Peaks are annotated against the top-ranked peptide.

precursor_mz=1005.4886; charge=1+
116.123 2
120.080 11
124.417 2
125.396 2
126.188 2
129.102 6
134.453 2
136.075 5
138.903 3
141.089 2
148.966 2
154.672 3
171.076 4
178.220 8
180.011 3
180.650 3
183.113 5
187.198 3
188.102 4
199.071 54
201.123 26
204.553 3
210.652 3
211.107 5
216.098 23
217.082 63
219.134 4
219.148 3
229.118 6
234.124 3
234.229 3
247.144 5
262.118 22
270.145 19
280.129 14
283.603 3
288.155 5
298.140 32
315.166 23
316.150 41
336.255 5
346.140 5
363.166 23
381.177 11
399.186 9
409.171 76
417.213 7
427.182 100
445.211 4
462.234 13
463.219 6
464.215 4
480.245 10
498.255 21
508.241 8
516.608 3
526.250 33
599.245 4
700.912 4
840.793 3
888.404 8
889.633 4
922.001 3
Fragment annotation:
mz,ion
427.182,b4
409.171,b4-18
217.082,int SE
199.071,int SE-18
316.150,int VSE
526.250,b5
298.140,b3
201.123,y2-18
315.166,y3-18
216.098,int NT
363.166,int FNT
262.118,int FN
498.255,a5
270.145,a3
462.234,y4-18
120.080,imm F
480.245,y4
399.186,a4
508.241,b5-18
888.404,b8
463.219,y4-17
229.118,int EV
183.113,a2
247.144,int VF
211.107,b2
219.134,y2
188.102,int NT-28
234.124,int FN-28
219.148,int VF-28
Shortlist:
#1 [-17.0265]-QVSEVFNTV [0.99]
Modifications: cyclisation to pyroglutamate on the N-terminus
Calculated monoisotopic mass: 1004.4815 Da
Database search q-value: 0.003
Taxon: Homo sapiens
Observed mass: 1004.481 Da
Order not fixed by the main ion series: Q1-V2, F6-N7

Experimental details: organism=Homo sapiens. Recorded for this sample: extract: HLA-I bound peptides (immunoprecipitation). Enzyme field: none; sample not digested. Setup: Orbitrap Fusion Lumos, HCD.